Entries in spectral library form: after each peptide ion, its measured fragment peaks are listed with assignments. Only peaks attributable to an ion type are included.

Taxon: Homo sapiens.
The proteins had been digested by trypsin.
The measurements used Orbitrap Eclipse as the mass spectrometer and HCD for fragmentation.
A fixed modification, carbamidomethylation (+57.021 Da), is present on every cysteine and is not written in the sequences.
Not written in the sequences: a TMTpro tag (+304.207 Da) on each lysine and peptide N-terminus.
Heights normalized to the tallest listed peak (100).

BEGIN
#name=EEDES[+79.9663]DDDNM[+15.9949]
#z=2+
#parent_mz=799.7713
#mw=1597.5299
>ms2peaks
166.053;39 y1+, 263.069;18 y2-NH3+, 280.095;17 y2+, 406.261;7 a1+
434.256;44 b1+, 535.304;10 a2+, 563.298;48 b2+, 660.315;13 b3-H2O+
678.325;100 b3+, 807.367;14 b4+, 876.387;7 b5-H3PO4+, 991.414;21 b6-H3PO4+
1106.439;20 b7-H3PO4+, 1221.467;23 b8-H3PO4+, 1335.509;8 b9-H3PO4+
END
Estimated probability: 99%

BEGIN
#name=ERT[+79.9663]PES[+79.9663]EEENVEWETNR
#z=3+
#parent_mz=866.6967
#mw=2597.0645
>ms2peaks
159.091;15 Imm-W, 175.118;21 y1+, 272.134;10 y2-NH3+, 295.682;16 b2++
337.200;100 b3-H3PO4++, 386.189;35 b3++, 390.208;26 y3+, 434.256;12 b1+
450.248;11 b5-H3PO4++, 499.236;11 b5++, 519.250;13 y4+, 673.394;30 b3-H3PO4+
705.329;51 y5+, 834.035;11 precursor-H3PO4+++, 834.371;35 y6+, 933.440;13 y7+
1047.482;26 y8+, 1176.523;17 y9+, 1305.566;16 y10+, 1434.609;10 y11+
1503.629;15 y12-H3PO4+, 1729.725;25 y14-H3PO4+
END
Estimated probability: 99%

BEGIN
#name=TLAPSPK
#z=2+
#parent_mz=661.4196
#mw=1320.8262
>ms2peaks
305.213;12 intact tag, 451.319;8 y1+, 548.372;90 y2+, 562.387;17 a3+
590.382;80 b3+, 635.403;11 y3+, 714.447;3 y4-H2O+, 732.456;100 y4+
774.467;12 b5+
END
Estimated probability: 95%

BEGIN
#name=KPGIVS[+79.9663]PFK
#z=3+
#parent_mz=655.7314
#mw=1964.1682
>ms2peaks
305.213;41 intact tag, 369.261;64 b1++, 451.319;100 y1+, 502.840;53 b4++
586.886;37 b6-H3PO4++, 598.387;22 y2+, 695.440;83 y3+, 737.514;58 b1+
1130.685;43 y8-H3PO4+
END
Estimated probability: 99%

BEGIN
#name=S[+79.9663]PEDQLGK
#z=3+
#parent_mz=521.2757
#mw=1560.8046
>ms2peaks
226.163;3 y1++, 305.214;9 intact tag, 451.319;15 y1+, 471.288;3 b2-H3PO4+
472.212;5 b1+, 508.341;100 y2+, 600.331;18 b3-H3PO4+, 621.425;17 y3+
698.307;10 b3+, 715.357;16 b4-H3PO4+, 813.334;8 b4+, 843.415;9 b5-H3PO4+
941.391;4 b5+
END
Estimated probability: 99%

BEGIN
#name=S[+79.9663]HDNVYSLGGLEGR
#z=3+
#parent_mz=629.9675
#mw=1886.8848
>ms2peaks
110.071;7 Imm-H, 136.075;5 Imm-Y, 175.118;5 y1+, 232.140;12 y2+
256.150;17 b2-H3PO4++, 313.664;54 b3-H3PO4++, 362.652;4 b3++, 370.685;100 b4-H3PO4++
419.673;19 b4++, 420.219;24 b5-H3PO4++, 469.208;5 b5++, 511.294;8 b2-H3PO4+
531.288;6 y5+, 588.308;33 y6+, 626.320;5 b3-H3PO4+, 701.392;15 y7+
740.363;5 b4-H3PO4+, 788.424;41 y8+, 951.486;39 y9+, 1050.554;6 y10+
1164.597;4 y11+
END
Estimated probability: 99%